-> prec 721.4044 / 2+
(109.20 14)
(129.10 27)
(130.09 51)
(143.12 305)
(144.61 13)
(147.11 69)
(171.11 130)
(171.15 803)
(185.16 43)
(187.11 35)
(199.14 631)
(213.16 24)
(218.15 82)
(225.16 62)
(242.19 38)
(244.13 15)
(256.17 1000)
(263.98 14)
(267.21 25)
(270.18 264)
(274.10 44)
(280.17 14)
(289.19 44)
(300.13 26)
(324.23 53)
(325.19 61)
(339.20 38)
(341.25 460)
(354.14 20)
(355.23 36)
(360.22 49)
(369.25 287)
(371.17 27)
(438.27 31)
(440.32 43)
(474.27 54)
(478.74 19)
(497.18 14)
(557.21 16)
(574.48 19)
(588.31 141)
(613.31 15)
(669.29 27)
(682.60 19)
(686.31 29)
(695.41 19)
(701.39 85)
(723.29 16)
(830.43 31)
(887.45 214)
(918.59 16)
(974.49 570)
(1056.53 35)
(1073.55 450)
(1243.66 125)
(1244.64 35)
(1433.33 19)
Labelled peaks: {"147.11": "y1", "218.15": "y2", "289.19": "y3", "360.22": "y4", "474.27": "y5", "588.31": "y6", "701.39": "y7", "830.43": "y8", "887.45": "y9", "974.49": "y10", "1073.55": "y11", "1243.66": "y13", "199.14": "b2", "256.17": "b3", "369.25": "b4", "129.10": "y1-H2O", "130.09": "y1-NH3", "478.74": "y10-H2O^2", "1056.53": "y11-NH3", "171.15": "a2", "341.25": "a4", "143.12": "int(GI-CO)", "171.11": "int(GI)", "185.16": "int(IV-CO)", "187.11": "int(VS)", "213.16": "int(IV)", "244.13": "int(VSG)", "270.18": "int(VGI)", "274.10": "int(SGE)", "300.13": "int(NNA)", "371.17": "int(NNAA)"}
Hits: {"VVGIVSGELNNAAAK": "99%"}
Modified residues: none
Molecular formula: C62H108N18O21
Precursor error: +0.4 ppm
Intensity explained: 90%
Cleavages seen: 13 of 14
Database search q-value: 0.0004
Protein match: serine--tRNA ligase (DASC09_045240, A0AAV5QRX1)
Measured neutral mass: 1440.794 Da
Order taken from the database: none

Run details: Sample species: Saccharomycopsis capsularis. The sample: strain: NRRL Y-17639; genotype: tRNA-Leu(CAG) deletion; material: cells; treatment: sporulation condition; medium: YM agar; time: 24 days at 25 °C. The protein sample was treated with trypsin for digestion. The instrument in this experiment was Q Exactive. Charge deconvolution was applied to those fragments whose charge was readable.